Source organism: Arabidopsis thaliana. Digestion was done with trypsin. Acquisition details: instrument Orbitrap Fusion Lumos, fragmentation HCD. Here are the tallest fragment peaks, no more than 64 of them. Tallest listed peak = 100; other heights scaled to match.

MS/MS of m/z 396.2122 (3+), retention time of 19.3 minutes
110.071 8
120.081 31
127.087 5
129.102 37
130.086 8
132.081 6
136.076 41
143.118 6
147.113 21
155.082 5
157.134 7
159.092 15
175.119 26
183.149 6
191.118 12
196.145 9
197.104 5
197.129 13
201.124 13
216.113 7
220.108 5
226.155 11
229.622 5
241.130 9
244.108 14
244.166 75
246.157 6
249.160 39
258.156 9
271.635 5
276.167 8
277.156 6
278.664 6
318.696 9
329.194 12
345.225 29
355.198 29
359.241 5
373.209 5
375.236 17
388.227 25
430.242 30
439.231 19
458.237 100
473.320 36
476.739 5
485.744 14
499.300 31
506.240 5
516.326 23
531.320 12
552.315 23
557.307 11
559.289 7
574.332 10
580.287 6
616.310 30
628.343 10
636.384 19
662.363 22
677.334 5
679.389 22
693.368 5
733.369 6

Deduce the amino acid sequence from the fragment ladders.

The 3+ precursor ion, m/z 396.2122, has neutral mass 1185.615 Da.

y series, C-terminal residue first, counted from water plus a proton (19.018):
y1 147.113: +128.095 = K
y2 244.166: +97.053 = P
y3 373.209: +129.043 = E
y4 559.289: +186.080 = W
y5 616.310: +57.021 = G
Spacing between the final y ion and MH+: 570.31 = a stretch that the mass alone does not identify

b series, N-terminal residue first, counted from a proton (1.007):
b2 258.156: +257.149 = tentatively E + K, or R + T, order unknown
b3 329.194: +71.038 = A
b4 458.237: +129.043 = E
b6 628.343: +170.106 = tentatively A + V, or G + L/I, order unknown

The complement of y 616.310 lies 113.08 from b 458.237: L/I

So far the sequence reads [257.149]AELGWEPK, with masses in place of the unread parts. Each L may be isoleucine.

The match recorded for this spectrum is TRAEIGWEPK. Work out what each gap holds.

257.149: TR, 257.149 by calculation
Whole peptide: calculated 1185.614 Da, measured 1185.615.

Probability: 0.99
Annotation: 458.237 [b4], 244.166 [y2], 129.102 [y1-18], 430.242 [a4], 616.310 [y5], 355.198 [y3-18], 147.113 [y1], 159.092 [imm W], 329.194 [b3], 226.155 [y2-18], 628.343 [b6], 258.156 [b2], 241.130 [b2-17], 130.086 [y1-17], 559.289 [y4], 277.156 [b5-18^2], 373.209 [y3], 229.622 [b4^2], 271.635 [y4-17^2]